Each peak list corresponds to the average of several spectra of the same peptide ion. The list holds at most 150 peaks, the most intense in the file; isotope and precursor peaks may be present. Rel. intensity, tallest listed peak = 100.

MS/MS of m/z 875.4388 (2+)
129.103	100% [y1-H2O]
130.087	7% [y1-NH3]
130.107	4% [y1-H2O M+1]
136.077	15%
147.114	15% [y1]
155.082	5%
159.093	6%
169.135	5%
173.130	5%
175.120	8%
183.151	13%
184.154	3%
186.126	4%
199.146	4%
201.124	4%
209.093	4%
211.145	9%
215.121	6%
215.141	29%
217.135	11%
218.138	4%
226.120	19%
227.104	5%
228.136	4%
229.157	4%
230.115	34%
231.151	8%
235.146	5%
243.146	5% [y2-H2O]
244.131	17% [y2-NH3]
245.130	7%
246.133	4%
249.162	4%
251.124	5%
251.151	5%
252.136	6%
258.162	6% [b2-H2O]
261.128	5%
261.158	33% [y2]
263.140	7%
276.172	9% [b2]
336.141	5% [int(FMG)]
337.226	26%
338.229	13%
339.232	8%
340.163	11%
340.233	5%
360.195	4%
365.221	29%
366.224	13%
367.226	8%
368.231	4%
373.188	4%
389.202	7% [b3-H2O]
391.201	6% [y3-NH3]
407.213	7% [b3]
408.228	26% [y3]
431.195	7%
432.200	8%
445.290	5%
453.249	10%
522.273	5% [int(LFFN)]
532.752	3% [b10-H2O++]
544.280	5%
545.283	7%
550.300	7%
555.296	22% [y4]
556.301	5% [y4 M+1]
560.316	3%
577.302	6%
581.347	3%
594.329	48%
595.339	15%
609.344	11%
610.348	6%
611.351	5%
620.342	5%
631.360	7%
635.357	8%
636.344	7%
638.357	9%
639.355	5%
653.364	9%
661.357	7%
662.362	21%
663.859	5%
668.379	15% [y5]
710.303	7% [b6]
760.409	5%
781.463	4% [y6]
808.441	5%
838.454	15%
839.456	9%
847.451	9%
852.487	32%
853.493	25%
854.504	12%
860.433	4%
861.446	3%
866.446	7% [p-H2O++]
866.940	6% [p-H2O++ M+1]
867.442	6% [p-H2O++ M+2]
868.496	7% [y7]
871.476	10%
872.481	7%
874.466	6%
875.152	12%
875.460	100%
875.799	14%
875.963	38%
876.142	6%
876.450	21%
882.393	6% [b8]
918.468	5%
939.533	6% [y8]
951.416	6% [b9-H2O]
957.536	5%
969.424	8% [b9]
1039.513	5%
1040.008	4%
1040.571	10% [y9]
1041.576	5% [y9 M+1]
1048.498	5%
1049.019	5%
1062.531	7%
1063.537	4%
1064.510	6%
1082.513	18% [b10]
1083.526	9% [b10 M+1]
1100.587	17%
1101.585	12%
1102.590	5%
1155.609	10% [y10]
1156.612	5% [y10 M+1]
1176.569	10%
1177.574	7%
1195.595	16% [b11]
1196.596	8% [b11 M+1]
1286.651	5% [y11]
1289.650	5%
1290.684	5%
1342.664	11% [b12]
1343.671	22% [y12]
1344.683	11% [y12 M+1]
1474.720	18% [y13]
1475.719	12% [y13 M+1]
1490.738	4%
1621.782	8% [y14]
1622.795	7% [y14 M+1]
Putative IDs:
#1 KFMGMDTASILFFNK | very strong, 99%
Modifications: none | Elemental formula: C81H124N18O21S2 | Theoretical neutral mass: 1748.8630 Da | Explained intensity: 34% | Bond coverage: 14 of 14 | Order not fixed by the main ion series: none

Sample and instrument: This one is from Escherichia coli. Fragmented by HCD.